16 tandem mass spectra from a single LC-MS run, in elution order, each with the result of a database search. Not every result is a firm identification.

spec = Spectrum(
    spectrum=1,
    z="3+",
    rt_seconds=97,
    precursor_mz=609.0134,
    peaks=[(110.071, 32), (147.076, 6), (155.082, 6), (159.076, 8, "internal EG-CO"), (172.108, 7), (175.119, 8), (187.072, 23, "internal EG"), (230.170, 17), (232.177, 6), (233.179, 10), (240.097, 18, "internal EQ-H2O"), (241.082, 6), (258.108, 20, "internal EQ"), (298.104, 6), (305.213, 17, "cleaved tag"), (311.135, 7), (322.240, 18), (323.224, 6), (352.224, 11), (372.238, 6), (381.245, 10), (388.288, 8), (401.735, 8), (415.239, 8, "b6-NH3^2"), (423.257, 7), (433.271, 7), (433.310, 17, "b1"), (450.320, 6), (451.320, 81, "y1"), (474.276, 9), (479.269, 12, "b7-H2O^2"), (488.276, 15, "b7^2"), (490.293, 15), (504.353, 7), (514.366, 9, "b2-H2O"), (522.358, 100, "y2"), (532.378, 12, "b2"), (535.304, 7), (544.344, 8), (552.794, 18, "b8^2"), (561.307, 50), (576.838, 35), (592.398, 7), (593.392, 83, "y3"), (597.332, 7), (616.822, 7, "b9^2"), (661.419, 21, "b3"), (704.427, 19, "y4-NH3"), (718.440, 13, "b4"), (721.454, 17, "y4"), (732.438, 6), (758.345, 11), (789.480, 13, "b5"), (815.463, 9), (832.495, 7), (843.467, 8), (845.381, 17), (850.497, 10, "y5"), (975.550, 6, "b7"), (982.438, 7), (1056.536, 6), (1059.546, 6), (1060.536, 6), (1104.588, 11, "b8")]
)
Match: (+304.21)-KVEGAGEEQAAK(+304.21)
Confidence: 55%
Close rivals: K(+304.21)VEGAGEEQAAK(+304.21), 45%
Positional isomers that this scan does not fully resolve.

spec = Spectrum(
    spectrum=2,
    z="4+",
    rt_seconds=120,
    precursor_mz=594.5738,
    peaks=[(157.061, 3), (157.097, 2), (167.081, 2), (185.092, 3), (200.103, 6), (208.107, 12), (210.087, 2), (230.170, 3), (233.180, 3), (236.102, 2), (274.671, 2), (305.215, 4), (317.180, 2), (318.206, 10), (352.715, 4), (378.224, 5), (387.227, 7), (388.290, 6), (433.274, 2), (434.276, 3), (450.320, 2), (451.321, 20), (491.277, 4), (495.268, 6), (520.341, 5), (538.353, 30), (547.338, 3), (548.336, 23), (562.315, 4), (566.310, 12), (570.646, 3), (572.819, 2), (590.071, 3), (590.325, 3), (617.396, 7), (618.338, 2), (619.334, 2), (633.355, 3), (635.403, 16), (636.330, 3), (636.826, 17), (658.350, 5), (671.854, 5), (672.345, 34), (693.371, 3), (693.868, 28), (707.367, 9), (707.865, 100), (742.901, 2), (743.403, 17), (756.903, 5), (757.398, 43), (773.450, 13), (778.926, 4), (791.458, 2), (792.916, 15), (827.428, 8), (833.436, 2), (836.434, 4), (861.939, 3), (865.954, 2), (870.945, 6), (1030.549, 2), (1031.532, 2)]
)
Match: no confident match

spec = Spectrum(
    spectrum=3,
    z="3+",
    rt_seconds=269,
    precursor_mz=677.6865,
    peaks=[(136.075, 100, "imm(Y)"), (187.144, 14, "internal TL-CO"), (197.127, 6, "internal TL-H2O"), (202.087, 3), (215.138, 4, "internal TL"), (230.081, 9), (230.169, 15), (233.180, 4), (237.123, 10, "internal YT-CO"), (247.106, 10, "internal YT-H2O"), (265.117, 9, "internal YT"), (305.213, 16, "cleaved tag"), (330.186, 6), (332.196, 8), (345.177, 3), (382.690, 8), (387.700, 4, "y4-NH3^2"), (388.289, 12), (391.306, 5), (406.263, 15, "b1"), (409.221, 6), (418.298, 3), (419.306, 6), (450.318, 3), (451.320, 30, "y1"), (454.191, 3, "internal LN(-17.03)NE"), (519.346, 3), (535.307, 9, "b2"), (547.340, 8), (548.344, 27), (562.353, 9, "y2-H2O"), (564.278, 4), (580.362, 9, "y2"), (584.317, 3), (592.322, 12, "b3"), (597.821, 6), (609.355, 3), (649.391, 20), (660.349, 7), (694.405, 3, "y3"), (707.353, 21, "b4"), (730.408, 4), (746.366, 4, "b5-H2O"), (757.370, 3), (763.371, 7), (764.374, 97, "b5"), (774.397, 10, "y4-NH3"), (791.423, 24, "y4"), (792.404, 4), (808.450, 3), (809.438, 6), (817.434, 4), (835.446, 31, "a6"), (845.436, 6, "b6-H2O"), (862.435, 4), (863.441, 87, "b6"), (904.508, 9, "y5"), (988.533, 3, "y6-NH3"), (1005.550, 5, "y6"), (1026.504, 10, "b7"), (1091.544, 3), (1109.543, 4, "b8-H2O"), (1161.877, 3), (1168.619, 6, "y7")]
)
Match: (+304.21)-TEGDGVYTLN(-17.03)NEK(+304.21)
Confidence: 55%
Close rivals: (+304.21)-TEGDGVYTLNN(-17.03)EK(+304.21), 20%
Positional isomers that this scan does not fully resolve.

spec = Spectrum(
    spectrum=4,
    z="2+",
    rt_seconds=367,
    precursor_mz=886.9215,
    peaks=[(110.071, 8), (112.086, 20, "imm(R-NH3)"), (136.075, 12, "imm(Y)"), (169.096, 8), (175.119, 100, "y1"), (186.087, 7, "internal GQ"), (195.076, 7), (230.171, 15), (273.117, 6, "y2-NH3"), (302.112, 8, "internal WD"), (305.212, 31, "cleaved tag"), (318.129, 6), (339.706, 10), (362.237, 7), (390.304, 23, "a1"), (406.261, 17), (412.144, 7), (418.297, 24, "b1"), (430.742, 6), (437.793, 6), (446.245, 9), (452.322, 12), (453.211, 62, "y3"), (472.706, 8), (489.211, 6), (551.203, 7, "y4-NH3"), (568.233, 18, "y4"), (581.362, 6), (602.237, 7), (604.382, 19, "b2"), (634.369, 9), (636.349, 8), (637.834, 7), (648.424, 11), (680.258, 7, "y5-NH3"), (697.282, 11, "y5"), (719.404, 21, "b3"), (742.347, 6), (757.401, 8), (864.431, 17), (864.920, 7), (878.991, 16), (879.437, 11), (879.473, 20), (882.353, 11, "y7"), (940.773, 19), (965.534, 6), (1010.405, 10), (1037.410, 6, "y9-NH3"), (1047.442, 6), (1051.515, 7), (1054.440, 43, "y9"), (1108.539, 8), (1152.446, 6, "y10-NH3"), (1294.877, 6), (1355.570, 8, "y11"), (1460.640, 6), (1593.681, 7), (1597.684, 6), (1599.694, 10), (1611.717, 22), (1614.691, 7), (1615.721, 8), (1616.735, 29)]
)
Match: (+304.21)-LWDTAGQEDYDR
Confidence: 99%

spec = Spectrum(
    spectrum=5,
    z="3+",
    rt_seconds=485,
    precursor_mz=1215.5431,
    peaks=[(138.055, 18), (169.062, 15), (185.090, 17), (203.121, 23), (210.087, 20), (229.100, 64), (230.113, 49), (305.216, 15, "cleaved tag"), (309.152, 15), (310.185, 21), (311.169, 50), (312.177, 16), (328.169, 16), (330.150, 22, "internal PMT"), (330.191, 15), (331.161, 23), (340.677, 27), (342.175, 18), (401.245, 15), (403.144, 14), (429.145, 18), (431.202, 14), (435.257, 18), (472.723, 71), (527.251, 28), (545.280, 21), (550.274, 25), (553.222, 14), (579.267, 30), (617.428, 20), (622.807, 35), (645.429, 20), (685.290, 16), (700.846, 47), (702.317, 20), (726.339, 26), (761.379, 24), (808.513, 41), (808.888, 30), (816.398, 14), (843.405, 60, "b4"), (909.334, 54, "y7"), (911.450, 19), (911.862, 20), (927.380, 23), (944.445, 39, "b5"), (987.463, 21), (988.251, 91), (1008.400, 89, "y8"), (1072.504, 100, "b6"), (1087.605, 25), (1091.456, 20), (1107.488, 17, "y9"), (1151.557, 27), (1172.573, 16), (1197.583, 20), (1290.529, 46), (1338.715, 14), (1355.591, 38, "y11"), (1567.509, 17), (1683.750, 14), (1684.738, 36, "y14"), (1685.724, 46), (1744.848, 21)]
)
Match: (+304.21)-NC(+57.02)TYTQVQ(+0.98)TRSADEPMTTFVVC(+57.02)NEC(+57.02)GNR picked at isotope +1
Confidence: 65%
Close rivals: (+304.21)-NC(+57.02)TYTQ(+0.98)VQTRSADEPMTTFVVC(+57.02)NEC(+57.02)GNR picked at isotope +1, 15%; (+304.21)-NC(+57.02)TYTQVQTRSADEPMTTFVVC(+57.02)NEC(+57.02)GNR picked at isotope +2, 5%
The extra dalton could be deamidation or an isotope peak.

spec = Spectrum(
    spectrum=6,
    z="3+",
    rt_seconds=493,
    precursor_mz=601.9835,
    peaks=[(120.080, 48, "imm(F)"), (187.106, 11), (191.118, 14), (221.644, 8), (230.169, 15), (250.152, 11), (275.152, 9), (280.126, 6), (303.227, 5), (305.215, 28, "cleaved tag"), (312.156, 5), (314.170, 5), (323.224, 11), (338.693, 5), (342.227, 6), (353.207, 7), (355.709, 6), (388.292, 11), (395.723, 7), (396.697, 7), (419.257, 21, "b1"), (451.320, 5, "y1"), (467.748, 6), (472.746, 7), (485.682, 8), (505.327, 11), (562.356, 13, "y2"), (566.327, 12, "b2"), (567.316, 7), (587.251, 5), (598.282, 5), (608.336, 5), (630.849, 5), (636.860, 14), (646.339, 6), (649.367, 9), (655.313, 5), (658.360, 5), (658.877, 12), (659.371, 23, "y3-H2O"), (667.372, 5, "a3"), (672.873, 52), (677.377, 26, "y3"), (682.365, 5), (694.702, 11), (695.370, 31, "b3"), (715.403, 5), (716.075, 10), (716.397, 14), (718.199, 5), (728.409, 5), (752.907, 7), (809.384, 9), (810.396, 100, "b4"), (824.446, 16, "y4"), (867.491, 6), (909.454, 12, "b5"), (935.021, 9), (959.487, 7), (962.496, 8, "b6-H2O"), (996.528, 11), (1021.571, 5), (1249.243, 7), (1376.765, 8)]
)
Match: (+304.21)-NFEDVAFDE(-18.01)K(+304.21)
Confidence: 80%
Close rivals: (+304.21)-NFEDVAFD(-18.01)EK(+304.21), 10%
Positional isomers that this scan does not fully resolve.

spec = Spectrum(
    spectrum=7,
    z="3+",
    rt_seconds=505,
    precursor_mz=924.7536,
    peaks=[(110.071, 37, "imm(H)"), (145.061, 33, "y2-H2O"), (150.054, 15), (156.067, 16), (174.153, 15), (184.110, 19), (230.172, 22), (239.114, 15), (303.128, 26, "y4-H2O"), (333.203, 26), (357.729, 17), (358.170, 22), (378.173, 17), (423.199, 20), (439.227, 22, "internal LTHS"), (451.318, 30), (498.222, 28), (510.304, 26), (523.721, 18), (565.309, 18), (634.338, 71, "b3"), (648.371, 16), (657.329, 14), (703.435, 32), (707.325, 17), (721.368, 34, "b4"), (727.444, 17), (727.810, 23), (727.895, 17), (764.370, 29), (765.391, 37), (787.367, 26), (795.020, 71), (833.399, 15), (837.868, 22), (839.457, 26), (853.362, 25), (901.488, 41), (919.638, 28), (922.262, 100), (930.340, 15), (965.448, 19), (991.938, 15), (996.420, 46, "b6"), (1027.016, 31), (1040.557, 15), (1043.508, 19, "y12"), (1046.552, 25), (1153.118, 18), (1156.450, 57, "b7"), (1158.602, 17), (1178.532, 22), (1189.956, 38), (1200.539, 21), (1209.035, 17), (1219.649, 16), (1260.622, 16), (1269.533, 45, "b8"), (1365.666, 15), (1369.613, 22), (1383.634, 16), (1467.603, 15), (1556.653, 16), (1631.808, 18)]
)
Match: (+304.21)-EAESC(+57.02)DC(+57.02)LQGFQLTHSLGGGTGSG
Confidence: 90%

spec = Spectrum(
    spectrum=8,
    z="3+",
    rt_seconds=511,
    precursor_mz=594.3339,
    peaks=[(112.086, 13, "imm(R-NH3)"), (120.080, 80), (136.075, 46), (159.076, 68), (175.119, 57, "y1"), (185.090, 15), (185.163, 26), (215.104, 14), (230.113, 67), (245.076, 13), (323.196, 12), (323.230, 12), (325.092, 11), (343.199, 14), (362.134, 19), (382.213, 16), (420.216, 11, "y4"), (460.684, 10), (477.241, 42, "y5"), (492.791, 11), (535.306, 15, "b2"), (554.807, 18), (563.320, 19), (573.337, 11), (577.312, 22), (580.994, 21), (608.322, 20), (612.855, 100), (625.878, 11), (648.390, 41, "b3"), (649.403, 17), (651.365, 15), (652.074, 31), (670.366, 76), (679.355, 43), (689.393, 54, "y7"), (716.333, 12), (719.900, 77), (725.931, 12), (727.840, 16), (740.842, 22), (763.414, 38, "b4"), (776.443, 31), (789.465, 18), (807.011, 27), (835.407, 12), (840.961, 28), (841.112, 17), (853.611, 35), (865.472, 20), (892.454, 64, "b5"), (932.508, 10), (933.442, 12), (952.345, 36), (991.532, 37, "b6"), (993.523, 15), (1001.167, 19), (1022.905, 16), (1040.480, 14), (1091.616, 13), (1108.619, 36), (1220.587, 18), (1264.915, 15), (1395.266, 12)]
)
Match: (+304.21)-TEIDEVVLVGGSTR picked at isotope +2
Confidence: 99%

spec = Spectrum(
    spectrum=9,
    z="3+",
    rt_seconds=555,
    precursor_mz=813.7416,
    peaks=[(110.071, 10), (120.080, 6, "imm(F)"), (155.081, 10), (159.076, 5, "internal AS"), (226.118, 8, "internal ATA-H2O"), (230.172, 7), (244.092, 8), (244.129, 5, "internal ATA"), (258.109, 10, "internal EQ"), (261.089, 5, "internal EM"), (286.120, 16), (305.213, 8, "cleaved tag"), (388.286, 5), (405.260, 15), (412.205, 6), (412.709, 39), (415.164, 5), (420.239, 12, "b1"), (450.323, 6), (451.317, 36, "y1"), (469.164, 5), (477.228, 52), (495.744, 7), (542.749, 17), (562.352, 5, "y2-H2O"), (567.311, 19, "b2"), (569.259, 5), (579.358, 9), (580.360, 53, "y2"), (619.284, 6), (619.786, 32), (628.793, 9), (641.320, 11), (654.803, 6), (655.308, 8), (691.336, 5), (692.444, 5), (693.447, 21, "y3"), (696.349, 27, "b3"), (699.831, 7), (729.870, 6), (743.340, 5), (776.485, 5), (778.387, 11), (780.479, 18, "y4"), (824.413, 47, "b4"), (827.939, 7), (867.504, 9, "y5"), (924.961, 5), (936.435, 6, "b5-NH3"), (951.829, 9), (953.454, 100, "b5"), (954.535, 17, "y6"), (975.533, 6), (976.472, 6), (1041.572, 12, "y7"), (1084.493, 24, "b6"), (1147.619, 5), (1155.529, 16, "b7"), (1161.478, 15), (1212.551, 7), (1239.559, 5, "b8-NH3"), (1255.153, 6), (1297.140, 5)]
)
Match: (+304.21)-DFEQEMATAASSSSLEK(+304.21)
Confidence: 99%

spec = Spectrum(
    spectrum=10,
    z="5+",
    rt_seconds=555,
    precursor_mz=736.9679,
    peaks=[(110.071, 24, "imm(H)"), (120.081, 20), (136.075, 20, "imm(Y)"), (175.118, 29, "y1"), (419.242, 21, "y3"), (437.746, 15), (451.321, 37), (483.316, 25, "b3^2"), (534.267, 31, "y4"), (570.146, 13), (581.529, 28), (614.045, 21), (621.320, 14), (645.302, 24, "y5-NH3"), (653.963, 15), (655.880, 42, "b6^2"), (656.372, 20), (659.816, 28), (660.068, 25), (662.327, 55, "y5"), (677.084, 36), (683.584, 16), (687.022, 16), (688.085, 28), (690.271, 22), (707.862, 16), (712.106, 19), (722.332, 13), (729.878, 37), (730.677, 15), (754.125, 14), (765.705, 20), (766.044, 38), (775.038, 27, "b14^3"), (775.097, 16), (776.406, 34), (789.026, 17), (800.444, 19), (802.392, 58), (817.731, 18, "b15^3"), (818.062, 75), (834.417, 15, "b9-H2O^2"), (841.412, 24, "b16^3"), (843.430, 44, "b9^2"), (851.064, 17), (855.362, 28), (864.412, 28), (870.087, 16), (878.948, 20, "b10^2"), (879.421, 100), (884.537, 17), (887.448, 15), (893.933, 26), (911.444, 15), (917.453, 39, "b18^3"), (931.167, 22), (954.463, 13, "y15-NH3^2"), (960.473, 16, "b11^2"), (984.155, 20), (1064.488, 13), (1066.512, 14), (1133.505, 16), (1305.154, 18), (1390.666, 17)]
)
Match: (+304.21)-DK(+304.21)LESEMEDAYHEHQAN(+0.98)LLRQDLMR
Confidence: 60%
Close rivals: (+304.21)-DK(+304.21)LESEMEDAYHEHQ(+0.98)ANLLRQDLMR, 20%; (+304.21)-DK(+304.21)LESEMEDAYHEHQANLLRQDLMR picked at isotope +1, 5%
The extra dalton could be deamidation or an isotope peak.

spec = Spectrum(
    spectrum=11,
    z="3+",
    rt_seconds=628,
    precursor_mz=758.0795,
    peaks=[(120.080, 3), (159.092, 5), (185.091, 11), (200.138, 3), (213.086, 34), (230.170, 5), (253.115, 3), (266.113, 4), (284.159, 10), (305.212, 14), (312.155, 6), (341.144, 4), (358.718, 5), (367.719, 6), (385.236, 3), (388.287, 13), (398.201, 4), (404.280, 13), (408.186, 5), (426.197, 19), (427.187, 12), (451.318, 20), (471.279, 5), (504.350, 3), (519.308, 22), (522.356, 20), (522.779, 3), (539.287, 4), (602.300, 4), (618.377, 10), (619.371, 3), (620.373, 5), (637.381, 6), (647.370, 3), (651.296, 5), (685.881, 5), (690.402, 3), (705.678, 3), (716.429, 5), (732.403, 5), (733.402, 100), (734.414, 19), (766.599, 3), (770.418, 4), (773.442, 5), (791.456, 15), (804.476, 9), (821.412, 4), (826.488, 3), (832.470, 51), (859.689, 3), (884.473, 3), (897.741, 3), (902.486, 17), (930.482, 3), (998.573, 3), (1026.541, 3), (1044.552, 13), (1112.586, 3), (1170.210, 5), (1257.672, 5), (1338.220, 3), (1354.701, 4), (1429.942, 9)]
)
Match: unknown

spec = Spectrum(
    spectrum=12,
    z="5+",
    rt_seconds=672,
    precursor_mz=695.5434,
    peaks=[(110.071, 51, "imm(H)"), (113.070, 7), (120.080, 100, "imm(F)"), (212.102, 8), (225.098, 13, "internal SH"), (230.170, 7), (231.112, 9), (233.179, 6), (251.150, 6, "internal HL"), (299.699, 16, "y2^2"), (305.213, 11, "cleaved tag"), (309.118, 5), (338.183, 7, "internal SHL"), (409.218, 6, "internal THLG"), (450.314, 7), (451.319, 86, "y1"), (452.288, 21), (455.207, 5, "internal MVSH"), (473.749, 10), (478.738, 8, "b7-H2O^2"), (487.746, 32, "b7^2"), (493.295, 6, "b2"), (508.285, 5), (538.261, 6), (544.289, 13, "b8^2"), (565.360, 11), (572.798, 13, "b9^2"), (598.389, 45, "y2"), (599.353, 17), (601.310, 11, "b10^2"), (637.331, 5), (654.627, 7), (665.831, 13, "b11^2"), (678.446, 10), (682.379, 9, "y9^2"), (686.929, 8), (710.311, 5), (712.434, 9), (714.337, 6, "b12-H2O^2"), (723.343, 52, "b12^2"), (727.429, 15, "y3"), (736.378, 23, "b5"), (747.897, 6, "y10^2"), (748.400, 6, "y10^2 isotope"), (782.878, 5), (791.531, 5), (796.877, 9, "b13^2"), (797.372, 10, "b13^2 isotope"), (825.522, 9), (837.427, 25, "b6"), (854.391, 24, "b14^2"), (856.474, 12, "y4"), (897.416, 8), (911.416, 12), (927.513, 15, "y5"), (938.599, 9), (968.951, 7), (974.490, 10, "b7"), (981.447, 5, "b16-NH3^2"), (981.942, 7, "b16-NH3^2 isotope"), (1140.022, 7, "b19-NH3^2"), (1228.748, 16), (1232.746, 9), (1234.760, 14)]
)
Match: (+304.21)-STAGDTHLGGEDFDN(+0.98)RMVSHLAEEFK(+304.21) picked at isotope +1
Confidence: 85%
Close rivals: (+304.21)-STAGDTHLGGEDFDNRMVSHLAEEFK(+304.21) picked at isotope +2, 5%
The extra dalton could be deamidation or an isotope peak.

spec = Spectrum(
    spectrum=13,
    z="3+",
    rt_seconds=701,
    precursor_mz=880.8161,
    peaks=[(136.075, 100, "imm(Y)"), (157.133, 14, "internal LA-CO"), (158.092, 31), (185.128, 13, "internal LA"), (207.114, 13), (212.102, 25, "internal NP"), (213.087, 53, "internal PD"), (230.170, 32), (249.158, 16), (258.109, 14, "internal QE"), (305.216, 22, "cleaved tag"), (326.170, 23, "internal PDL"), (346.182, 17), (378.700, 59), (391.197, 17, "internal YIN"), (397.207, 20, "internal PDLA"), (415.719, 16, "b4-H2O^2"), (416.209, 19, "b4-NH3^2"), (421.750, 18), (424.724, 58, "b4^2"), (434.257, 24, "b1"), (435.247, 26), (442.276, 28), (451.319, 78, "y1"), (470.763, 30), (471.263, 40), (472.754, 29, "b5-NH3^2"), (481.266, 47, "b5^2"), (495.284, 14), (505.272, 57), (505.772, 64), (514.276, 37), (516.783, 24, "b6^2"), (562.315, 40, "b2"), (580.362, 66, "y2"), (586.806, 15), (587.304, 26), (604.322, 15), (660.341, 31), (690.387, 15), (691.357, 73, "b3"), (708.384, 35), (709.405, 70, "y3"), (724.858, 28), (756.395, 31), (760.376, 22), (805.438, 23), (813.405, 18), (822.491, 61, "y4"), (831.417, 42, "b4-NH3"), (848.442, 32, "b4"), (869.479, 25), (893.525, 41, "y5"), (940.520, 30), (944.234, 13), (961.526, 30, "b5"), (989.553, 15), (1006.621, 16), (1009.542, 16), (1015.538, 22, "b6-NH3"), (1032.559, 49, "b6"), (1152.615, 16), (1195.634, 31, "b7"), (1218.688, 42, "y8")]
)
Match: (+304.21)-EQER(+0.98)LAYINPDLALEEK(+304.21)
Confidence: 90%

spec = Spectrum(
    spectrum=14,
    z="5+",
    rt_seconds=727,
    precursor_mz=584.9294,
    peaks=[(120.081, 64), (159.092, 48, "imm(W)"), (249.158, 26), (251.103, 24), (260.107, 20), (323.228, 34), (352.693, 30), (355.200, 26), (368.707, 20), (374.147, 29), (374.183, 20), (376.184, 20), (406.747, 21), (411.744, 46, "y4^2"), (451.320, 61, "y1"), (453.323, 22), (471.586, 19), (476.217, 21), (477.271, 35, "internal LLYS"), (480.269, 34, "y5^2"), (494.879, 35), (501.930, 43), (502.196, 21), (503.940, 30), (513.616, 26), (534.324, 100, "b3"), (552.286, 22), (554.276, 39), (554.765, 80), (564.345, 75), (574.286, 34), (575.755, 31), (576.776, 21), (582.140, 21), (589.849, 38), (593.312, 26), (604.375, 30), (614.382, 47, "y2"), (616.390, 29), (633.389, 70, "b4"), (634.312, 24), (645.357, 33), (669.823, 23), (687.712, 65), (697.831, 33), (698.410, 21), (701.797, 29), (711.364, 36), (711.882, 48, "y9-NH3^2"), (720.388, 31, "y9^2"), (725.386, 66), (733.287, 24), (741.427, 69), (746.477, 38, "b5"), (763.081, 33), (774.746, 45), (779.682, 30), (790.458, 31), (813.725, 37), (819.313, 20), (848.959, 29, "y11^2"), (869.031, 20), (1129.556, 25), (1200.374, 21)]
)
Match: (+304.21)-AASVLLYSLWAHTELHHAYK(+304.21) picked at isotope +2
Confidence: 90%

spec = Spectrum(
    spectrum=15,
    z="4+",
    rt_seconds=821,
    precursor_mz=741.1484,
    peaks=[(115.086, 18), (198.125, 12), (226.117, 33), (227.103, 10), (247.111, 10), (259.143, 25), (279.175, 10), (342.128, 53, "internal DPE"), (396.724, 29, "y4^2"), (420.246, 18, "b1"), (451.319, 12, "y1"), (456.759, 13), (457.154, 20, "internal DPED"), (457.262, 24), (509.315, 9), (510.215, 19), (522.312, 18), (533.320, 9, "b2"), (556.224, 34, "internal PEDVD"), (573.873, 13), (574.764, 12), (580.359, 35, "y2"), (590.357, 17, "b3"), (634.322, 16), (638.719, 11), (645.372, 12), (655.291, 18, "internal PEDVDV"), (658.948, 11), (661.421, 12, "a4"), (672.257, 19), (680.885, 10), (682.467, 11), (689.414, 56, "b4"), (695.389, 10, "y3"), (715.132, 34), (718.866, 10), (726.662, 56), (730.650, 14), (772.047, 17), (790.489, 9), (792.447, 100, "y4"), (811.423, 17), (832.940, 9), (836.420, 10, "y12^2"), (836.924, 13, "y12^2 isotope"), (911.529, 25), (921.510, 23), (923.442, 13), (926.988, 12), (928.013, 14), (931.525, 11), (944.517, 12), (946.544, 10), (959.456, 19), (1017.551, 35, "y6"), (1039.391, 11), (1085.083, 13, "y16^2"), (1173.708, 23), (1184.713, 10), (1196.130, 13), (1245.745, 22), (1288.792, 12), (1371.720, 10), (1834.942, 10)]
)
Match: (+304.21)-DLGVTRLLDPEDVDVPQPDEK(+304.21) picked at isotope +3
Confidence: 70%
Close rivals: (+304.21)-DLGVTRLLDPEDVDVPQ(+0.98)PDEK(+304.21) picked at isotope +2, 15%
The extra dalton could be deamidation or an isotope peak.

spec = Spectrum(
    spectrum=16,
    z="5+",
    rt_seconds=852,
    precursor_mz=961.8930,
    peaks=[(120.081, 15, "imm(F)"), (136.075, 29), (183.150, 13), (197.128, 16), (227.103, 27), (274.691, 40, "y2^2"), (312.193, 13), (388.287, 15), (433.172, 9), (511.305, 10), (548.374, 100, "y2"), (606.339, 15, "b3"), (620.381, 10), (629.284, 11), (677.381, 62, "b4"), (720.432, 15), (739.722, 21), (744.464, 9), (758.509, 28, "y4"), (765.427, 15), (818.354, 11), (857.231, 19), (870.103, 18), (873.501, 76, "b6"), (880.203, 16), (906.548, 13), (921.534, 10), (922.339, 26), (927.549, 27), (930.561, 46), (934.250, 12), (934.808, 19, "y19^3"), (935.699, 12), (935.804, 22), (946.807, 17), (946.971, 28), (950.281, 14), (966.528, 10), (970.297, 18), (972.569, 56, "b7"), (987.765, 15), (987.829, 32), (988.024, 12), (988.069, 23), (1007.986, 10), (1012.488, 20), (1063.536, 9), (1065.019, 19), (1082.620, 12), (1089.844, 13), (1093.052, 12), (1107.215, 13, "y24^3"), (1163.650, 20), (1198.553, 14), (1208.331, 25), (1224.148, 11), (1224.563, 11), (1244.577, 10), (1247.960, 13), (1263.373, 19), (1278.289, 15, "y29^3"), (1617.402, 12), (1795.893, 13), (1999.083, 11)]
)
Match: (+304.21)-ETAAPVVPELSSDIDSSNFDDIEDDK(+304.21)GDVETFPIPK(+304.21) picked at isotope +1
Confidence: 60%

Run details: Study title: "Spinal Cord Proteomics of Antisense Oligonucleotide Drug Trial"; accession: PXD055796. Sample source (organism): Homo sapiens. Sample details: run type: fraction series; material: spinal cord tissue; extract: high-pH reversed-phase peptide fraction; fraction: 56. Proteins were subjected to digestion with trypsin. Instrument and fragmentation method: Orbitrap Astral, HCD.